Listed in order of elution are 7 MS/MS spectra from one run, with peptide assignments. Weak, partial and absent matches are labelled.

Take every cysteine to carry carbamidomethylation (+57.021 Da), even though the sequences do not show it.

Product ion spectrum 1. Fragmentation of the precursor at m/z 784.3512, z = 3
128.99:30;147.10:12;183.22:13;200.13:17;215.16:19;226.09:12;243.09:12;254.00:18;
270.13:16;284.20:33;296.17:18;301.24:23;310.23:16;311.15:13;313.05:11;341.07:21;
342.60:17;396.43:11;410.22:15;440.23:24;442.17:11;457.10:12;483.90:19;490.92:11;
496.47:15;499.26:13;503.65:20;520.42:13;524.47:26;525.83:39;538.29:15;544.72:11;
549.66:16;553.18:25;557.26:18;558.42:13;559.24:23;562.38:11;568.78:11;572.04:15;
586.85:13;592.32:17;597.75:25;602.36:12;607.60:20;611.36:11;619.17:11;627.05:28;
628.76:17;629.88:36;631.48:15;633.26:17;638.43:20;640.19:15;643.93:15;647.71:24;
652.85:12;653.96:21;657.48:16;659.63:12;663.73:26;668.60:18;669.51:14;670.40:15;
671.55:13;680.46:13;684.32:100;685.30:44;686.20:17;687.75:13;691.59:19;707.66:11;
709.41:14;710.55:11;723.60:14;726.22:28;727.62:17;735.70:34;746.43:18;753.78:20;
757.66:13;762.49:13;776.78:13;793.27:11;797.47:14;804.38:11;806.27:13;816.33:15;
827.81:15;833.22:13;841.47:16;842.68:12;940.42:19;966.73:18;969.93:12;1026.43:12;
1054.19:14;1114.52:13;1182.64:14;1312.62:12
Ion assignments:
128.99	y1-H2O+
147.10	y1+
200.13	b2+
284.20	y2+
341.07	y3+
442.17	y4+
457.10	b4+
553.18	b5-NH3+
619.17	b10++
684.32	y7+
685.30	y7+ isotope
735.70	b20+++
797.47	y8+
1054.19	b20-H3PO4++
1114.52	y11+
Top candidate: QAQELEKNES(+79.97)SDN(+0.98)IGANTGHK
Confidence in the match: about even
Could also be: QAQELEKNES(+79.97)SDNIGAN(+0.98)TGHK [less likely]; QAQELEKN(+0.98)ES(+79.97)SDNIGANTGHK [less likely]

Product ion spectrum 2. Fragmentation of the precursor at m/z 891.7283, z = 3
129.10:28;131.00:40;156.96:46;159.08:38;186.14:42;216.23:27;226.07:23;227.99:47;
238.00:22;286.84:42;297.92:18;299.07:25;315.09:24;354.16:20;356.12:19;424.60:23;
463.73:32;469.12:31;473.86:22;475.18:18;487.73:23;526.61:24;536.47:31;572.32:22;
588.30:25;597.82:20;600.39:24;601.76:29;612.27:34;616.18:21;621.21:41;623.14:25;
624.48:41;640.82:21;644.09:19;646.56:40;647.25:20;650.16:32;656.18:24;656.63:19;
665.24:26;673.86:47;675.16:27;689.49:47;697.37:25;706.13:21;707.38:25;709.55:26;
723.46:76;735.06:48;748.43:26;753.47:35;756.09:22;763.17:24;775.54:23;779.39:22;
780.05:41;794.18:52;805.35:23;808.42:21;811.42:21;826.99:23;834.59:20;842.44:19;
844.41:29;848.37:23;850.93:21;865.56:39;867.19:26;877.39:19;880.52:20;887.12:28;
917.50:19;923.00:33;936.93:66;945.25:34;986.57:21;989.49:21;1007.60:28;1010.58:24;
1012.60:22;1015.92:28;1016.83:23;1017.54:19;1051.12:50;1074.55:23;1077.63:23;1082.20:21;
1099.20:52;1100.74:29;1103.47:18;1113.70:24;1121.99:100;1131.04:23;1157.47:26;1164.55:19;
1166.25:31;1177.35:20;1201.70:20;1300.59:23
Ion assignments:
131.00	a2+
159.08	b2+
286.84	y5++
315.09	b4-H2O+
475.18	y4+
572.32	y5+
779.39	y15-H3PO4++
1017.54	b11+
1051.12	b21++
1099.20	b22++
1121.99	y21++
1201.70	y12-H3PO4+
Top candidate: SASSPANADTDIQDSSTPSTS(+79.97)PSGRR isolated at M+1
Confidence in the match: about even
Could also be: SASSPANADTDIQDSST(+79.97)PSTSPSGRR isolated at M+1 [less likely]; SASSPANADTDIQDSSTPS(+79.97)TSPSGRR isolated at M+1 [less likely]; SASSPANADTDIQDSSTPST(+79.97)SPSGRR isolated at M+1 [less likely]
The fragments leave the site open.

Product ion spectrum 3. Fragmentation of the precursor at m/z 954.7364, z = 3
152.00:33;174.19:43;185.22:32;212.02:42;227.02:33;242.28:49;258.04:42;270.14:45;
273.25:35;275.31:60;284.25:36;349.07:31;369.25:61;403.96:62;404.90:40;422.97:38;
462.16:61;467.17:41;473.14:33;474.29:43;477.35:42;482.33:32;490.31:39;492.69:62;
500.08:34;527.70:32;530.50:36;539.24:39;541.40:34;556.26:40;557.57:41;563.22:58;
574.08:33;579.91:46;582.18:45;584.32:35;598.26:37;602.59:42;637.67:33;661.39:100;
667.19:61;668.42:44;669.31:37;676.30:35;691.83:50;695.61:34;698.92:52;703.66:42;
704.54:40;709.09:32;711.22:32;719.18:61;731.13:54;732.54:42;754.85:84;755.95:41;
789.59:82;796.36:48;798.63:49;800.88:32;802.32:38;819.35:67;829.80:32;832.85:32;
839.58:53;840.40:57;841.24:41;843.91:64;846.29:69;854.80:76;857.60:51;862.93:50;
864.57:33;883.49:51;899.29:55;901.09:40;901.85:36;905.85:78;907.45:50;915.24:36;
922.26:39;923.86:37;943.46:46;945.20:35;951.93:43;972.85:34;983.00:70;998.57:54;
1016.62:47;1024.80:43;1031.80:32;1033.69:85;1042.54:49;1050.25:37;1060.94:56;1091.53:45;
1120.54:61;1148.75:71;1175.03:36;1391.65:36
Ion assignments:
275.31	y2+
661.39	y5+
789.59	y6+
819.35	b7+
857.60	b14++
915.24	b15++
972.85	b16++
1033.69	y8+
1148.75	y9+
Top candidate: M(+15.99)KDDLEAIQS(+79.97)NNEEDDEKEQEQK isolated at M+1
Confidence in the match: highly likely
Molecular formula: C110H178N31O54PS
Monoisotopic mass: 2860.1594 Da
Share of listed intensity explained: 13%

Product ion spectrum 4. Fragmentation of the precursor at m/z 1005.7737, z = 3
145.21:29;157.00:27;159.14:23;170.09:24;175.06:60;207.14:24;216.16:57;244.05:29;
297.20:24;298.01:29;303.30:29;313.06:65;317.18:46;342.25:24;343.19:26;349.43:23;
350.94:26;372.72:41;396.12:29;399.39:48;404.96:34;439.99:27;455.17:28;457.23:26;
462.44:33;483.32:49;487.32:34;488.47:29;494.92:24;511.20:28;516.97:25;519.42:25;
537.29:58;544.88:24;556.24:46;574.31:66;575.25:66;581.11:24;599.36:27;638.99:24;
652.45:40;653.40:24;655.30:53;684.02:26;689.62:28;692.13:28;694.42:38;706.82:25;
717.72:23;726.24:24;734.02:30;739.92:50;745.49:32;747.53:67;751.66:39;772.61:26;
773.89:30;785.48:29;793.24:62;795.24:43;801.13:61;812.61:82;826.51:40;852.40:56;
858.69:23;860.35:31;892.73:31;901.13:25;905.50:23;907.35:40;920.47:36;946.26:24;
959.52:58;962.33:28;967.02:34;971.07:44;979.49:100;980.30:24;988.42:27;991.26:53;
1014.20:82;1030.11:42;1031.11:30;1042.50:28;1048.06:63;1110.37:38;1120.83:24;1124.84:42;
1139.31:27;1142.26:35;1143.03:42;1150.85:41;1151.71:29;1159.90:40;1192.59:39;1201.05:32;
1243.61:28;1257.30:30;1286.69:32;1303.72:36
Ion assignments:
175.06	y1+
303.30	y2+
317.18	b3+
487.32	y4+
574.31	y5+
599.36	b6-H2O+ or y15-H2O+++
826.51	y7+
858.69	y15-H3PO4++
860.35	b9+
907.35	y15++
959.52	b10+
1042.50	y9+
1257.30	y24-H3PO4++
1303.72	y11+
Top candidate: TSQSNVGDAVGNADS(+79.97)VEFNSEHDSPSKR isolated at M+1
Confidence in the match: highly likely
Could also be: TSQS(+79.97)NVGDAVGNADSVEFNSEHDSPSKR isolated at M+1 [less likely]
The fragments leave the site open.
Molecular formula: C118H185N38O53P
Monoisotopic mass: 3013.2687 Da
Share of listed intensity explained: 15%

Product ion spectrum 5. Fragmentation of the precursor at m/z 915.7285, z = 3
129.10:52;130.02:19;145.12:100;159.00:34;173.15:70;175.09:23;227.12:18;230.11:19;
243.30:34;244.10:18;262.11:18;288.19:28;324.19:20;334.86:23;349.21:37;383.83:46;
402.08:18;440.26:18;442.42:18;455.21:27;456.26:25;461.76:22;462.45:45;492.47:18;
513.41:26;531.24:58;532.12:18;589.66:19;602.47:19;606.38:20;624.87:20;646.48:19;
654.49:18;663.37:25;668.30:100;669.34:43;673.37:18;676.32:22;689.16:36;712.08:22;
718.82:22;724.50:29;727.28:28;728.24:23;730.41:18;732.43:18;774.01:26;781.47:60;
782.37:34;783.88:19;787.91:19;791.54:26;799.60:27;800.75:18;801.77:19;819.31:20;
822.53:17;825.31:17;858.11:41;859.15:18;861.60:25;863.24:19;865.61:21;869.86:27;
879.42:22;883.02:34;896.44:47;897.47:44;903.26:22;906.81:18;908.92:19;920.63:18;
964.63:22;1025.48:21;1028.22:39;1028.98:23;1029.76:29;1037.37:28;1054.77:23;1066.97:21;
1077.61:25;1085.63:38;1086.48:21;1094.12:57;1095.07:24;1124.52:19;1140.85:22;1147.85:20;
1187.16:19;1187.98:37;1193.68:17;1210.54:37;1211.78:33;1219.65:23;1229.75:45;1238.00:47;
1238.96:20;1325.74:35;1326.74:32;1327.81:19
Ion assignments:
145.12	a2+
173.15	b2+
175.09	y1+
262.11	y2+
349.21	y3+
383.83	y6++
462.45	y4+
531.24	y5-H3PO4+
532.12	y5-H3PO4+ isotope
668.30	y6-H3PO4+
669.34	y6-H3PO4+ isotope
781.47	y7-H3PO4+
782.37	y7-H3PO4+ isotope
879.42	y7+
883.02	p-H3PO4+++
896.44	y8-H3PO4+
1025.48	y9-H3PO4+
1094.12	y19-H3PO4++
1187.16	y21-H3PO4++
1210.54	y11-H3PO4+
1219.65	y10-H2O+
Top candidate: TATGENQNDDFKDANEDLHS(+79.97)LSSR isolated at M+1
Confidence in the match: highly likely
Molecular formula: C107H167N34O49P
Monoisotopic mass: 2743.1359 Da
Share of listed intensity explained: 32%

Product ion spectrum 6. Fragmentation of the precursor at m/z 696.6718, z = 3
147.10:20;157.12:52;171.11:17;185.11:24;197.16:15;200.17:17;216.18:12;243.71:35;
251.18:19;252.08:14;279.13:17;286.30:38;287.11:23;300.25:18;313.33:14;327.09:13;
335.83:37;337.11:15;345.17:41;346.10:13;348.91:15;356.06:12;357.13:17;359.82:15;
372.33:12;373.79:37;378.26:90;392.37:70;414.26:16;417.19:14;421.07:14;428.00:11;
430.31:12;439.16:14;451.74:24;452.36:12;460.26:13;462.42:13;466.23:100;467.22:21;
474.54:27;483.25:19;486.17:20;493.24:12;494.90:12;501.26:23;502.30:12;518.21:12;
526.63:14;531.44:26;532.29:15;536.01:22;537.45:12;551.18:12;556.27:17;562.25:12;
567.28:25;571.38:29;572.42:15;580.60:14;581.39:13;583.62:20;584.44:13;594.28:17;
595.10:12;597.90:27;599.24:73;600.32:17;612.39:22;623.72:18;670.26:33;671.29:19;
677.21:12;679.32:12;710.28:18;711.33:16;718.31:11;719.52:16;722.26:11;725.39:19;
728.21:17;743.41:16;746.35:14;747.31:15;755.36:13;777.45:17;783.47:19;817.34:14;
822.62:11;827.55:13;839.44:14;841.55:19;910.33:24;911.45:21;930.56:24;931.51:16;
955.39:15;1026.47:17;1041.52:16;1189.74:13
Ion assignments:
147.10	y1+
157.12	a2+
185.11	b2+
335.83	b6++
345.17	y3+
378.26	b10+++
392.37	b7++
414.26	y4-H3PO4+
466.23	b8++
501.26	y5-H3PO4+
531.44	b9++
556.27	b5+
599.24	y5+
600.32	y5+ isotope
623.72	b11++
670.26	b6+
671.29	b6+ isotope
710.28	y6-H2O+
728.21	y6+
743.41	y7-H3PO4+
783.47	b7+
930.56	b8+
931.51	b8+ isotope
955.39	y8+
1026.47	y9+
Top candidate: LAPHHNIFMANLESS(+79.97)PTK isolated at M+1
Confidence in the match: highly likely
Molecular formula: C89H140N25O29PS
Monoisotopic mass: 2085.9707 Da
Share of listed intensity explained: 40%

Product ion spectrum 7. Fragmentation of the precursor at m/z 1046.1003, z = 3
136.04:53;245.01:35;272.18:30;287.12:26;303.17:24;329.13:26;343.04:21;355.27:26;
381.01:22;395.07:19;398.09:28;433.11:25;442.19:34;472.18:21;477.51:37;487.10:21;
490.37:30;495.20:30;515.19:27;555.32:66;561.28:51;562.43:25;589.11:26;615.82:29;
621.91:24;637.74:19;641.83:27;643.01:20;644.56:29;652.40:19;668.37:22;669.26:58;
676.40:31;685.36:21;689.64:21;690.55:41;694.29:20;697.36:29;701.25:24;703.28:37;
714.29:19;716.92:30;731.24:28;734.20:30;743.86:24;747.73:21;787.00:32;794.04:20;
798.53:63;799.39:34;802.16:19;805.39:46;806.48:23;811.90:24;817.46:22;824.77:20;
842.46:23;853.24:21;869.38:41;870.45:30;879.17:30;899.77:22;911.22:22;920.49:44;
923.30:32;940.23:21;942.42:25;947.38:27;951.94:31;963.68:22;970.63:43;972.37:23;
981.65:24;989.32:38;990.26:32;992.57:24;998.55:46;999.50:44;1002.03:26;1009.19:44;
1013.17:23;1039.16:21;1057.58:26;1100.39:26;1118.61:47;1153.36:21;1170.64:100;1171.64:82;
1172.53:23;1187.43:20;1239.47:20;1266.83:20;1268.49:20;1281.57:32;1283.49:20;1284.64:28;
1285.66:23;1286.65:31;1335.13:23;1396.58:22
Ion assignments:
136.04	Imm-Y
272.18	b2+
303.17	y2+
329.13	b3+
442.19	b4+
555.32	b5+
561.28	y4+
562.43	y4+ isotope
652.40	b6-NH3+
669.26	b6+
676.40	y5+
690.55	y10++ or b13-H2O++
798.53	b7+
799.39	b7+ isotope
805.39	y6+
806.48	y6+ isotope
869.38	b8+
879.17	b16++
920.49	y7+
989.32	y8-H3PO4+
998.55	b9+
1013.17	p-H3PO4+++
1118.61	y9-H3PO4+
1170.64	b11+
1171.64	b11+ isotope
1281.57	y10-H3PO4+
1284.64	b12+
1285.66	b12+ isotope
1396.58	y11-H3PO4+
Top candidate: RDGLLNEAEGDNIDEDYES(+79.97)DEDEERK isolated at M+1
Confidence in the match: almost certain
Molecular formula: C122H188N35O60P
Monoisotopic mass: 3134.2473 Da
Share of listed intensity explained: 39%

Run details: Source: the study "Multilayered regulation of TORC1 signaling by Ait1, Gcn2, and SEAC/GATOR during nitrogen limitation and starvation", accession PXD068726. Sampled organism(s): Saccharomyces cerevisiae. The study examines how the TORC1 regulators Ait1, Gcn2 and SEAC/GATOR tune TORC1 signalling in budding yeast as cells shift from glutamine to proline medium and then to complete nitrogen starvation. Phosphoproteomics, with total protein measured from the enrichment flow-through, is compared across mutant strains and nitrogen conditions. Proteins were subjected to digestion with trypsin. Measured on Orbitrap Fusion Lumos. MS2 resolution: low (0.5 m/z tolerance).